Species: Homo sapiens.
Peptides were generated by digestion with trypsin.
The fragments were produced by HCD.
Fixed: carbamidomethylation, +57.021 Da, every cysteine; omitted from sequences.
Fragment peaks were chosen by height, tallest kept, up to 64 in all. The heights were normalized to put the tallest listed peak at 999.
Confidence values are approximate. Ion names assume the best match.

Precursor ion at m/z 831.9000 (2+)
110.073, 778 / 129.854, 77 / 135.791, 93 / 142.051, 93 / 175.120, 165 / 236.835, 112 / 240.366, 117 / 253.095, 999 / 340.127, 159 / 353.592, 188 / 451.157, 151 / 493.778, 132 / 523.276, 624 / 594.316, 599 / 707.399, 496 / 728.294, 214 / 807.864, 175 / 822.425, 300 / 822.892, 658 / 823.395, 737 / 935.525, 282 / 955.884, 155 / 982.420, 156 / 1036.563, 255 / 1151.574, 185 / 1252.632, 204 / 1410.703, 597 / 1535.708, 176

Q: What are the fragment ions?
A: 175.120 [y1], 523.276 [y4], 594.316 [y5], 707.399 [y6], 822.425 [y7], 1036.563 [y9], 1151.574 [y10], 1252.632 [y11], 1410.703 [y13], 253.095 [b2], 340.127 [b3], 728.294 [b7], 822.892 [prec-H2O(2+)], 823.395 [prec-NH3(2+)], 110.073 [Imm-H]

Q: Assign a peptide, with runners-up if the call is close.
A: HDSATDTIDIAPNHR
Match confidence: 0.99
Could also be: none close

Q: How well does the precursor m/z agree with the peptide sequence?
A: theoretical_mz=831.8952; error=+5.8 ppm.